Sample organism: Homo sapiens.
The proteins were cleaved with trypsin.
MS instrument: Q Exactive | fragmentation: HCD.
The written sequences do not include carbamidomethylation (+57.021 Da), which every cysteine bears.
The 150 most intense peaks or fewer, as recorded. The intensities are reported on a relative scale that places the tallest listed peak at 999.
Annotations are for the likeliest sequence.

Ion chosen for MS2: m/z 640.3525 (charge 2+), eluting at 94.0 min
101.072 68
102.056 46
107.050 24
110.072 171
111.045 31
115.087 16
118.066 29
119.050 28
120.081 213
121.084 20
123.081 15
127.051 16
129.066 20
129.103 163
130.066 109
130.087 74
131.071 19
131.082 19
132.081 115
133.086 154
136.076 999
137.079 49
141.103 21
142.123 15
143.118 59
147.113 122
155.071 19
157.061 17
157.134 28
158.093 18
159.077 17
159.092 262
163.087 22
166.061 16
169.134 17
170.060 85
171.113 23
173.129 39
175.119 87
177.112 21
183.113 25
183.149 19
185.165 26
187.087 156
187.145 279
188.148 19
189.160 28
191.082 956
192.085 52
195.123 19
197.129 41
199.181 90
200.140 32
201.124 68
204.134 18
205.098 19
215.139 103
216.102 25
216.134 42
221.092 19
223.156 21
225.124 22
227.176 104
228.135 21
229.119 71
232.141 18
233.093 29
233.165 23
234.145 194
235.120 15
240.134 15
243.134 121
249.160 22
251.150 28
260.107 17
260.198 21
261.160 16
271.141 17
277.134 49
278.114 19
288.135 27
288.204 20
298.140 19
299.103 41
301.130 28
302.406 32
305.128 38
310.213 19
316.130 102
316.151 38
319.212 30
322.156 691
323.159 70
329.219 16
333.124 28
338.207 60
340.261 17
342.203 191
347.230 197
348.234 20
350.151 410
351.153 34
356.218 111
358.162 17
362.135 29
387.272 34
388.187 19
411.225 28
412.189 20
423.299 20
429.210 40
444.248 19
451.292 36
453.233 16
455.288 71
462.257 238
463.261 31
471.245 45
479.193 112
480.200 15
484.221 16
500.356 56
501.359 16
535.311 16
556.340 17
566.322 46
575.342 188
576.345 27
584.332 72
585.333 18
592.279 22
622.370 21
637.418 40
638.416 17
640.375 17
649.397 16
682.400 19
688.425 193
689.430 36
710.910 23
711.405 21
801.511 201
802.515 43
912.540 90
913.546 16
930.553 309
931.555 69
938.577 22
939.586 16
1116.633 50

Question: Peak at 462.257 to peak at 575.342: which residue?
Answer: Subtraction gives 113.085, which matches the residue mass of leucine or isoleucine (L/I) (113.084).

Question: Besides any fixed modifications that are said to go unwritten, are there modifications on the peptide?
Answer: No, there is none to report.

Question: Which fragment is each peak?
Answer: 147.113 [y1 +K] | 234.145 [y2 +S] | 347.230 [y3 +L] | 462.257 [y4 +D] | 575.342 [y5 +I] | 688.425 [y6 +L] | 801.511 [y7 +L] | 930.553 [y8 +E] | 1116.633 [y9 +W] | 350.151 [b2 +YW] | 479.193 [b3 +E] | 592.279 [b4 +L] | 129.103 [y1-H2O] | 130.087 [y1-NH3] | 216.134 [y2-H2O] | 329.219 [y3-H2O] | 444.248 [y4-H2O] | 912.540 [y8-H2O] | 322.156 [a2] | 173.129 [LS-CO internal] | 183.113 [LS-H2O internal] | 199.181 [LL-CO internal] | 201.124 [LS internal] | 215.139 [EL-CO internal] | 225.124 [EL-H2O internal] | 227.176 [LL internal] | 229.119 [ID internal] | 243.134 [EL internal] | 288.135 [WE-CO internal] | 298.140 [DLS-H2O internal] | 316.130 [WE internal] | 316.151 [DLS internal] | 338.207 [ELL-H2O internal] | 340.261 [LLI internal] | 342.203 [LID internal] | 356.218 [ELL internal] | 455.288 [LLID internal] | 102.056 [imm. E] | 136.076 [imm. Y] | 159.092 [imm. W] | 137.079 [imm. Y isotope] | 323.159 [a2 isotope] | 348.234 [y3 isotope] | 351.153 [b2 isotope] | 463.261 [y4 isotope] | 480.200 [b3 isotope] | 576.345 [y5 isotope] | 689.430 [y6 isotope] | 802.515 [y7 isotope] | 913.546 [y8-H2O isotope] | 931.555 [y8 isotope]

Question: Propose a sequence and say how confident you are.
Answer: YWELLIDLSK
Estimated probability: 0.99

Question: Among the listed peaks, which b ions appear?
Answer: b2, b3 and b4.

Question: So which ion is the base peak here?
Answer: The ion imm. Y accounts for m/z 136.076: the immonium ion of tyrosine.

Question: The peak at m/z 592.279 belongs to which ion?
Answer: m/z 592.279 is labelled b4, which refers to the first 4 residues (YWEL), charge 1+.

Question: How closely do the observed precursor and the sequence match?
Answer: Against the calculated m/z of 640.3503, the error is +3.5 ppm.